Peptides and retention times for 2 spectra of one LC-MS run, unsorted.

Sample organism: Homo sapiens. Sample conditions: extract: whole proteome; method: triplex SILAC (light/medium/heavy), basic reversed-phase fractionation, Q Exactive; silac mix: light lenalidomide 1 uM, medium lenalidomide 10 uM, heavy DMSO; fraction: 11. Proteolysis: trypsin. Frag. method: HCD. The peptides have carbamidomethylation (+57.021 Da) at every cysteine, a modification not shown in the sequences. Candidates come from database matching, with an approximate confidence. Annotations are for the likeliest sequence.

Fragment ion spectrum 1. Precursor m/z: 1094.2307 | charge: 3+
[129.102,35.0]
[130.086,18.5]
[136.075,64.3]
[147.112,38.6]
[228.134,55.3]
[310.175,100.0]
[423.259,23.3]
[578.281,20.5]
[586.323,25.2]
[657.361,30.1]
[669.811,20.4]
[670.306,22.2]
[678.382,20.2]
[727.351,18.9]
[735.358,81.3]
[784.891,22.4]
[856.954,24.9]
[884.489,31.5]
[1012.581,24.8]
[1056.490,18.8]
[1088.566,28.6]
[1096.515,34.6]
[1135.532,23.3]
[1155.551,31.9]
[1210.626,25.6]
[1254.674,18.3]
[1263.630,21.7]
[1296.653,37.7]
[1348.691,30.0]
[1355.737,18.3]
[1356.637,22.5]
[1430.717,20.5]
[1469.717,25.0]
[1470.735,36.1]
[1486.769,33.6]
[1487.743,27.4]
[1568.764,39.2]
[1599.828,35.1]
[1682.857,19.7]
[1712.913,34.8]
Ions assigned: {"y1": 147.112, "y2": 310.175, "y3": 423.259, "y4": 586.323, "y5": 657.361, "y7": 884.489, "y8": 1012.581, "y11": 1355.737, "y11++": 678.382, "y13": 1599.828, "y14": 1712.913, "y14++": 856.954, "b8": 1056.490, "b9": 1155.551, "b9++": 578.281, "b11": 1356.637, "b12": 1469.717, "b12++": 735.358, "b13": 1568.764, "b13++": 784.891, "y1-H2O": 129.102, "y1-NH3": 130.086, "b11-H2O++": 669.811, "b11-NH3++": 670.306, "precursor-NH3+++": 1088.566, "int NL": 228.134, "immonium Y": 136.075}
Possible sequences:
* WRVENQENVSNLVIEDTELKQVAYIYK, 0.99
RT: 80.0 min

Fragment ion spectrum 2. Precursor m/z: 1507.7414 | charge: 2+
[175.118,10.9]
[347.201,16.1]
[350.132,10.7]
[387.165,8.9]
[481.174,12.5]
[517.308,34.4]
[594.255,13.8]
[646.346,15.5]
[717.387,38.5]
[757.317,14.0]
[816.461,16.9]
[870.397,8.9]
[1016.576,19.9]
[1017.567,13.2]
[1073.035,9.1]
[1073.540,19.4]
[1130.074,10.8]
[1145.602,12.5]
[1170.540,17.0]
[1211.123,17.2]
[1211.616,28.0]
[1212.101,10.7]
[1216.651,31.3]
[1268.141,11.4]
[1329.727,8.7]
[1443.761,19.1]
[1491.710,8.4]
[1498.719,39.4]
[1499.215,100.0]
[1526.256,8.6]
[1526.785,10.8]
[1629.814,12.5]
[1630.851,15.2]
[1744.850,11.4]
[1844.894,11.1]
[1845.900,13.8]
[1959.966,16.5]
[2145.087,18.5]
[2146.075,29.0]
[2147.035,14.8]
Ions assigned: {"y1": 175.118, "y3": 347.201, "y5": 517.308, "y6": 646.346, "y7": 717.387, "y8": 816.461, "y10": 1016.576, "y11": 1145.602, "y12": 1216.651, "y13": 1329.727, "y14": 1443.761, "y16": 1629.814, "y18": 1844.894, "y19": 1959.966, "y21": 2145.087, "y21++": 1073.035, "y23++": 1211.123, "b3": 350.132, "b4": 481.174, "b5": 594.255, "b6": 757.317, "b7": 870.397, "b10": 1170.540, "precursor-H2O++": 1498.719, "precursor-NH3++": 1499.215, "y21++ isotope": 1073.540, "y23++ isotope": 1211.616, "y18 isotope": 1845.900, "y21 isotope": 2146.075}
Possible sequences:
* EYGMIYLGKDTNGENIAESLVAEGLATR, 0.99
RT: 91.6 min